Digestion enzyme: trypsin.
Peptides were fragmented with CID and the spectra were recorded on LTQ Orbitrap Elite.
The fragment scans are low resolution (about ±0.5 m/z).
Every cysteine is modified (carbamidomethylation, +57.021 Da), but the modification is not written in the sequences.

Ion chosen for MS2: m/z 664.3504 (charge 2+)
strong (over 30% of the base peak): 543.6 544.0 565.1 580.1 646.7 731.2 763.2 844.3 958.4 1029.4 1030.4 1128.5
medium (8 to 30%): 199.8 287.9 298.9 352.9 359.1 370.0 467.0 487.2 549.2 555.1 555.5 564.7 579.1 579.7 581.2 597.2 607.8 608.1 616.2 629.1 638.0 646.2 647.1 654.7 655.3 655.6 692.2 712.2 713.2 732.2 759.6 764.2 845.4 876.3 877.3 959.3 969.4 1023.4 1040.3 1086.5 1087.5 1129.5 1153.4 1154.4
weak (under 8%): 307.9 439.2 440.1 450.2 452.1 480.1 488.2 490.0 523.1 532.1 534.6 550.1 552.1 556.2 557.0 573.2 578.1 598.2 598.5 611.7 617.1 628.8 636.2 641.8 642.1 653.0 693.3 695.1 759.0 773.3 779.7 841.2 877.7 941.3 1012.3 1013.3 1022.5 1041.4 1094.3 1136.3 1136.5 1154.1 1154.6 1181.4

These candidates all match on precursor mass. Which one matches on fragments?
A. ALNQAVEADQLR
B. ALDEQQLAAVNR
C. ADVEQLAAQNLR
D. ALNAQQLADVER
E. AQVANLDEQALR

E, that is, AQVANLDEQALR.

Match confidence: 0.99
Assignments:
199.8,b2
287.9,y2
298.9,b3
352.9,b4-17
359.1,y3
370.0,b4
467.0,b5-17
487.2,y4
488.2,y4 M+1
565.1,y10^2
579.1,b6-18
597.2,b6
616.2,y5
617.1,y5 M+1
628.8,y11^2
655.3,precursor-18^2
695.1,b7-17
712.2,b7
731.2,y6
732.2,y6 M+1
841.2,b8
844.3,y7
845.4,y7 M+1
958.4,y8
959.3,y8 M+1
969.4,b9
1022.5,b10-18
1029.4,y9
1030.4,y9 M+1
1040.3,b10
1041.4,b10 M+1
1128.5,y10
1129.5,y10 M+1
1153.4,b11